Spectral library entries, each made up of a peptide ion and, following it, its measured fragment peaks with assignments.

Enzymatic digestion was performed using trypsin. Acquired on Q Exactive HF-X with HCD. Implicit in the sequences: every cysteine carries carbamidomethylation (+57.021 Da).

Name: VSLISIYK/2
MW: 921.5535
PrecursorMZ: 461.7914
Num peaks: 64
104.055 3
113.073 83
120.083 16
129.104 14 y1-H2O
130.088 7 y1-NH3
136.078 6 imm. Y
147.115 18 y1
159.115 18 a2
161.077 53
169.099 3 b2-H2O
171.116 5
173.131 6
175.121 5
185.094 4
187.111 16 b2
189.072 36
199.184 7
201.126 6
213.090 8
216.101 3
217.140 6
227.179 3
241.086 3
257.135 3
276.176 4
282.187 6 b3-H2O
283.181 3
294.186 32
296.200 5 int SLI-H2O
300.941 7
301.191 7
310.181 16 y2
314.211 6 int SLI
329.187 10
359.223 8
368.230 4
383.233 5
401.243 4 int SLIS
402.251 7
407.272 3
414.278 5
423.267 3 y3
442.273 3
448.262 5
458.246 3
464.294 9
476.259 4
496.318 4
510.299 20 y4
549.323 8
550.326 10
565.343 13
571.332 3
604.355 10
622.365 100
623.381 22 y5
663.412 8
709.360 4
717.440 6
735.450 67
736.468 24 y6
823.505 30 y7
824.378 4
824.536 8
Match probability: 99%